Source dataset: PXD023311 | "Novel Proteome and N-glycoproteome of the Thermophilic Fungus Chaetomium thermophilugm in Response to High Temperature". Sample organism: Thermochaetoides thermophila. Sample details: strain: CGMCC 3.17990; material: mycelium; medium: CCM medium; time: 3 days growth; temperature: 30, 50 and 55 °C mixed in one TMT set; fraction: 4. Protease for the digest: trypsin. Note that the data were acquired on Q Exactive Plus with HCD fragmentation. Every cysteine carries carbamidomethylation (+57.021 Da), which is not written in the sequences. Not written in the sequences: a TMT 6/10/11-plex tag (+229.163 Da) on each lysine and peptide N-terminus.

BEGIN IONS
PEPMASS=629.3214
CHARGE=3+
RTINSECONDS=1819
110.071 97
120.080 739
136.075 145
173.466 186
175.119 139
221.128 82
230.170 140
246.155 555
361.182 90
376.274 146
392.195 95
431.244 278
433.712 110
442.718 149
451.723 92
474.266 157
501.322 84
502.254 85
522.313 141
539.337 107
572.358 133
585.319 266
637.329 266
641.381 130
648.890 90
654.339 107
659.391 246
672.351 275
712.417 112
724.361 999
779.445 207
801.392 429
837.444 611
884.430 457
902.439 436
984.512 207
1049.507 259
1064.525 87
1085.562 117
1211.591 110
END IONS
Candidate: NSPGSETFLSYLDAR (high, 99%)
Monoisotopic mass: 1884.9420 Da
Species: Chaetomium thermophilum
Ion assignments:
120.080  immonium F
136.075  immonium Y
175.119  y1
230.170  tag ion
246.155  y2
361.182  y3
431.244  b2
474.266  y4
585.319  b4
637.329  y5
654.339  b5-H2O
672.351  b5
724.361  y6
801.392  b6
837.444  y7
884.430  b7-H2O
902.439  b7
984.512  y8
1049.507  b8
1085.562  y9